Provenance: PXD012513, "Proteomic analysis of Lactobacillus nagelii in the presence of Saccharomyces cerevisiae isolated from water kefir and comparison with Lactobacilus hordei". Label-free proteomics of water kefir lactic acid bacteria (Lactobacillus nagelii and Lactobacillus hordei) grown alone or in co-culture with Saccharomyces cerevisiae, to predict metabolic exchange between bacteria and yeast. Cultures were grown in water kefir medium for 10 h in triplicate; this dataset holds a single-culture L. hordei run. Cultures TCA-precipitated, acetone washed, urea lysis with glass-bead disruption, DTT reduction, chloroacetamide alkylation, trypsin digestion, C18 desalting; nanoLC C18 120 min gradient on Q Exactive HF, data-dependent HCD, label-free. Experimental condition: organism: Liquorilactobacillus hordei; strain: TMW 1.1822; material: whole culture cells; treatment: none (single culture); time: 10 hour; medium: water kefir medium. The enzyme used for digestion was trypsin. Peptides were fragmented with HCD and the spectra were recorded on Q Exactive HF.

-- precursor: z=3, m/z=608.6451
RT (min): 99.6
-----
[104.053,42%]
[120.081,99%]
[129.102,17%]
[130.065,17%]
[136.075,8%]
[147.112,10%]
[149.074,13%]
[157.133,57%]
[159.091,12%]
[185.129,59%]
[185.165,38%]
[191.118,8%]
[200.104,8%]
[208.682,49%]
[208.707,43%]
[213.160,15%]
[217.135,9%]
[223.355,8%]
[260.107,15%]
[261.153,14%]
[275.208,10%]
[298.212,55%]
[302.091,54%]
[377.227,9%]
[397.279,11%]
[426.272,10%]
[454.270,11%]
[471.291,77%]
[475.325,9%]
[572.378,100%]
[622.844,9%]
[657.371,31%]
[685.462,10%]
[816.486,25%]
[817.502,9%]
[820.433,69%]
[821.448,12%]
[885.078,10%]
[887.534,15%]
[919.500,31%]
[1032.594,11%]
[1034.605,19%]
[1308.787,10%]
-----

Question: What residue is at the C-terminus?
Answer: Lysine (K).

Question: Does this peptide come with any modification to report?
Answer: No, none.

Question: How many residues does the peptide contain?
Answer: Number of residues: 16.

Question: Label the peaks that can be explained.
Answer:
104.05 Imm-M
120.08 Imm-F
129.10 y1-18
147.11 y1
159.09 Imm-W
260.11 b2
275.21 y2
426.27 PSLK internal
475.33 y4
572.38 y5
685.46 y6
887.53 y8
1034.61 y9

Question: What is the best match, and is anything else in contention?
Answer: MQADGWTFAMIPSLKK, 99%

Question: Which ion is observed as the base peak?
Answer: m/z 572.378 is due to y5, that is, the last 5 residues (PSLKK), charge 1+.

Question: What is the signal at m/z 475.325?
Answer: m/z 475.325 is assigned as y4, that is, the last 4 residues (SLKK), charge 1+.

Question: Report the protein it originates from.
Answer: PTS N-acetylgalactosamine transporter subunit IID (BSQ49_04075, A0A3S6QNL0, Liquorilactobacillus hordei), residues 35 to 50.

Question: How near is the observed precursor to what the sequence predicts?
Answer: Calculation gives m/z 608.6443, hence an error of +1.4 ppm.